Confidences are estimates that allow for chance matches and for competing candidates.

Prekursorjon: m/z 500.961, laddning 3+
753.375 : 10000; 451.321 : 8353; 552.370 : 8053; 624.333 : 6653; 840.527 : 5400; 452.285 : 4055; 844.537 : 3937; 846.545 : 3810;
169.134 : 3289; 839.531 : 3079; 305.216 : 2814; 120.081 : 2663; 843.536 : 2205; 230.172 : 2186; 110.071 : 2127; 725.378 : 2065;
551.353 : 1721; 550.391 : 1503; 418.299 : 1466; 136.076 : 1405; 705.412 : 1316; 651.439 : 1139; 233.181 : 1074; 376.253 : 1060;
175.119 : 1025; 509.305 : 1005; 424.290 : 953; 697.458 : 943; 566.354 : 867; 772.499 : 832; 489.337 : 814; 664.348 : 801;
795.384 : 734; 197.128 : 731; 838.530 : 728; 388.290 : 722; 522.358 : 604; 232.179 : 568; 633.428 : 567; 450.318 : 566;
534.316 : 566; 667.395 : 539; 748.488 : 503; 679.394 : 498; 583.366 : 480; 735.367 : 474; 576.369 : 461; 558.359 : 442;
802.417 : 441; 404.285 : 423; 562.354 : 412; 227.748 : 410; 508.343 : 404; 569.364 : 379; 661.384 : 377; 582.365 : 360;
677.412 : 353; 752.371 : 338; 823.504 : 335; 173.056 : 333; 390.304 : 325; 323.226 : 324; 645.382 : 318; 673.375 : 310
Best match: [TMTpro]-FGDEPVTK[TMTpro], 0.90
Mods: a TMTpro tag on the N-terminus and a TMTpro tag on K8
Molecular formula: C56[13C]14H111N11[15N]4O20
Calculated mass: 1499.8481 Da
Share of listed intensity explained: 52%
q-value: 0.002
Taxon: Homo sapiens
Measured neutral mass: 1499.861 Da
Order taken from the database: none
Fragment ions: {"F immonium": 120.081, "internal PV-CO": 169.134, "internal GD": 173.056, "internal PV": 197.128, "cleaved tag": 305.216, "a1": 424.290, "y1": 451.321, "b1": 452.285, "b2": 509.305, "y2": 552.370, "b3": 624.333, "y3-H2O": 633.428, "y3": 651.439, "a4": 725.378, "b4-H2O": 735.367, "y4": 748.488, "b4": 753.375}

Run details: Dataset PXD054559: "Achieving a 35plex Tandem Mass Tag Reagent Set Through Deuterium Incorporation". Organism of origin: Homo sapiens. Recorded for this sample: material: cells. Proteolysis: trypsin. Fragmentation used: HCD.